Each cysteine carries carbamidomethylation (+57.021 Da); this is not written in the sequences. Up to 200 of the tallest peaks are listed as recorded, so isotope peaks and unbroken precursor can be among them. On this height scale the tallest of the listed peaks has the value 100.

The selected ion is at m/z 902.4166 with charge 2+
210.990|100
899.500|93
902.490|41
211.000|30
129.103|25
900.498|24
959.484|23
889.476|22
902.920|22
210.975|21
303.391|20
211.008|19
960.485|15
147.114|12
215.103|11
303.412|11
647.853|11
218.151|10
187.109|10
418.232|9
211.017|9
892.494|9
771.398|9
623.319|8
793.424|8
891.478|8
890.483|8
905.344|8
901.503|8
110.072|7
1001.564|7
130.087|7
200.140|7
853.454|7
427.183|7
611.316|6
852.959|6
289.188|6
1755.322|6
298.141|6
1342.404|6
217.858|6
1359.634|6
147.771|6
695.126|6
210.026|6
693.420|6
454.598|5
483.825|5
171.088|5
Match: DVTEEESDPREVEAAK
Estimated probability: 90%
Mods: none
Molecular formula: C73H118N20O33
Explained intensity: 35%
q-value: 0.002
Observed mass: 1802.819 Da
Termini: one end was not made by the enzyme
Residues whose order the peaks leave open: D1-V2, T3-E4, E5-D8, P9-V12
Explained peaks: y1-H2O at 129.103, y1-NH3 at 130.087, y1 at 147.114, a2 at 187.109, y2-H2O at 200.140, b2 at 215.103, y2 at 218.151, y3 at 289.188, b3-H2O at 298.141, y4 at 418.232, b4-H2O at 427.183, internal PREVE at 611.316, y8 at 899.500, y8 isotope at 900.498, y8 2nd isotope at 901.503, b8 at 905.344, y12 at 1359.634

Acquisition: The sample material stems from Drosophila melanogaster. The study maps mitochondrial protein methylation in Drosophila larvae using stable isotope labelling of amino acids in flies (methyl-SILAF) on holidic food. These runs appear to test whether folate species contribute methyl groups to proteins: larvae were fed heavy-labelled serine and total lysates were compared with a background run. Peptides were produced with trypsin as the protease. Fragment ions were generated by HCD.